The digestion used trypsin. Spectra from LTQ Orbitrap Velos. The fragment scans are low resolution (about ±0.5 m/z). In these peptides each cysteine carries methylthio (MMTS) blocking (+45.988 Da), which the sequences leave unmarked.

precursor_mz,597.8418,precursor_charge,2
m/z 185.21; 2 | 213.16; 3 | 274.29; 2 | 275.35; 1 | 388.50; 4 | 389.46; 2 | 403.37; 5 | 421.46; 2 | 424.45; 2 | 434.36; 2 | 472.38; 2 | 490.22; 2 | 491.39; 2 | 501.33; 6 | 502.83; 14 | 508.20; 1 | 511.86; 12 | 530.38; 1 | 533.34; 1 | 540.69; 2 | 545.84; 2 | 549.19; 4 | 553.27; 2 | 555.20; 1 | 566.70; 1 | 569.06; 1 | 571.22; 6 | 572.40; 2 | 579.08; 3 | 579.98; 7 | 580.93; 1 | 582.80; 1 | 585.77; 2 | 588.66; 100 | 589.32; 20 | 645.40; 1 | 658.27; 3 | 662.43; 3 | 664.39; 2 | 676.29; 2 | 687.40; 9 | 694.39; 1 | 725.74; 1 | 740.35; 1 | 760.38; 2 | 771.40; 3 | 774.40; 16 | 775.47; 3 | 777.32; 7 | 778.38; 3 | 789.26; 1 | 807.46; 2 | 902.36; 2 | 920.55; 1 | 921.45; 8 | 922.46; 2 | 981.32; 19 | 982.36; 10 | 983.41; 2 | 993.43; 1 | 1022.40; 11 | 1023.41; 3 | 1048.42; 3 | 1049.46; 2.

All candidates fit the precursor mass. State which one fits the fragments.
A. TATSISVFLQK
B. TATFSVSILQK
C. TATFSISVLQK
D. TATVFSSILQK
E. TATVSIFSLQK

Choice B, TATFSVSILQK.

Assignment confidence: confident
Explained peaks: [(501.33, "y4"), (502.83, "y9-H2O 2+"), (511.86, "y9 2+"), (571.22, "y5-NH3"), (572.40, "y5-NH3 13C"), (588.66, "precursor-H2O 2+"), (676.29, "b7-H2O"), (687.40, "y6"), (774.40, "y7"), (775.47, "y7 13C"), (807.46, "b8"), (921.45, "y8"), (922.46, "y8 13C"), (1022.40, "y9"), (1023.41, "y9 13C"), (1048.42, "b10"), (1049.46, "b10 13C")]